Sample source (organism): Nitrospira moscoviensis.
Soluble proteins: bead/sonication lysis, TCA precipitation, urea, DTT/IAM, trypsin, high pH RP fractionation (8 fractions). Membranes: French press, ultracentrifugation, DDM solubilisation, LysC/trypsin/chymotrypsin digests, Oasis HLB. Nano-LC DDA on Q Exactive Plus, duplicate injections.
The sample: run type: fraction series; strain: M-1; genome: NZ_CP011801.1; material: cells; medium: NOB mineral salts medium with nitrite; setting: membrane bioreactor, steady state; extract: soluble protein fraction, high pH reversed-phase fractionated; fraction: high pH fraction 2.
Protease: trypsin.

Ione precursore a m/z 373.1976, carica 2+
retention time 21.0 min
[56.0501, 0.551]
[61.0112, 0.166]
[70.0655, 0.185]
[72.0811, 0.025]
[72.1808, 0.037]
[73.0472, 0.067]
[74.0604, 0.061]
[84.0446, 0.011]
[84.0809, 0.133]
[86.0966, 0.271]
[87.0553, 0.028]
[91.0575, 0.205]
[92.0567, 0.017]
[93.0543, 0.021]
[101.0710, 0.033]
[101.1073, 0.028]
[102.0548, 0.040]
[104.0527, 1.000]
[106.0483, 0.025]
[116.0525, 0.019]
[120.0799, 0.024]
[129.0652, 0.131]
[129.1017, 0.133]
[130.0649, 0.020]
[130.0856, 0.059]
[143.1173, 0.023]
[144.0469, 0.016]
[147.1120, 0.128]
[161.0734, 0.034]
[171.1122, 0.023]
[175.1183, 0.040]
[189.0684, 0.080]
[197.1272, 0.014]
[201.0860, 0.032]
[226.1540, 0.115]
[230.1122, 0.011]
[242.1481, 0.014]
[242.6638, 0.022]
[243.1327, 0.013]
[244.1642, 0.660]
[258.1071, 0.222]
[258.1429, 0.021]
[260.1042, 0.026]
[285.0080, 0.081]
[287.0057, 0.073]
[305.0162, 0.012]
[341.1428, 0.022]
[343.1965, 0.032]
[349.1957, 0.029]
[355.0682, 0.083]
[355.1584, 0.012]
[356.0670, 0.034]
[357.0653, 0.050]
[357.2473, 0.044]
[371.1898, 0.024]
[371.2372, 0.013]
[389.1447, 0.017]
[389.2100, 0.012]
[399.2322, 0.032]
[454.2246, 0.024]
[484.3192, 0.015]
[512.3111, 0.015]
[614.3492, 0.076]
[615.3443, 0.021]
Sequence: MGAEIPK (0.99)
Chemical formula: C32H56N8O10S
Backbone bonds with an ion: 6 of 6
Source protein: Precorrin-2 C(20)-methyltransferase (cobI, A0A0K2GAM2)
Location: 181-187
Precursor neutral mass: 744.381 Da
Residues whose order the peaks leave open: none
Identified fragments: 70.0655 imm(P), 84.0446 imm(E-H2O), 84.0809 imm(K-NH3), 86.0966 imm(L/I), 101.0710 int. GA-CO, 101.1073 imm(K), 102.0548 imm(E), 104.0527 imm(M), 129.0652 int. GA, 129.1017 y1-H2O, 130.0856 y1-NH3, 147.1120 y1, 161.0734 a2, 189.0684 b2, 201.0860 int. AE, 226.1540 y2-H2O, 243.1327 int. EI, 244.1642 y2, 258.1071 int. GAE, 260.1042 b3, 357.2473 y3, 371.1898 int. GAEI, 389.1447 b4, 614.3492 y6